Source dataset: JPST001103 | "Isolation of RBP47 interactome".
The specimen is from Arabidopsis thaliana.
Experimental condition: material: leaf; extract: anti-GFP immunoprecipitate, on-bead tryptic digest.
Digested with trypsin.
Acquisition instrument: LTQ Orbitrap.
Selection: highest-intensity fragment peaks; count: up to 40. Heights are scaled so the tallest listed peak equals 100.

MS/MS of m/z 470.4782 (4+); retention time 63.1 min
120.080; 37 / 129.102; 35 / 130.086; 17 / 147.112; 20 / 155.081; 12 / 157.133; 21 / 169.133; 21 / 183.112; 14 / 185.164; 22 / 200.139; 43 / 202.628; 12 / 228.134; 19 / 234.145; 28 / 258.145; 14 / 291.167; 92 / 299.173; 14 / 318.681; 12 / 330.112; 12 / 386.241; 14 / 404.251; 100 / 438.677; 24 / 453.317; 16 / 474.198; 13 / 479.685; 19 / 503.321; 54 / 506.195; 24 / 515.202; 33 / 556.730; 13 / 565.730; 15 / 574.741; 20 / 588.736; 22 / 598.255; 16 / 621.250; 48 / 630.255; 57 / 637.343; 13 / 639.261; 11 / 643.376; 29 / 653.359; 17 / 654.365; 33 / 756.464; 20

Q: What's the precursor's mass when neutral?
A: Using (m/z − 1.00728) × 4, the mass is 1877.884 Da.

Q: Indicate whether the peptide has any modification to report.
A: Yes. Mods: oxidation on M3.

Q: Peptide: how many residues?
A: The peptide is 17 residues long.

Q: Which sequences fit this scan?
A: EAM[Oxidation]KDDHDAFTVVIGSK
Certainty: confident, 99%

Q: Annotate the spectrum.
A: 147.11: y1, 234.15: y2, 291.17: y3, 404.25: y4, 202.63: y4(2+), 503.32: y5, 479.69: b8(2+), 515.20: b9(2+), 588.74: b10(2+), 639.26: b11(2+), 129.10: y1-18, 130.09: y1-17, 386.24: y4-18, 330.11: b3-18, 506.20: b9-18(2+), 630.26: b11-18(2+), 258.15: IGS internal, 120.08: immonium F

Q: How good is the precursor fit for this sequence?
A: By calculation the m/z is 470.4780, which means an error of +0.4 ppm.

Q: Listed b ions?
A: b8, b9, b10 and b11.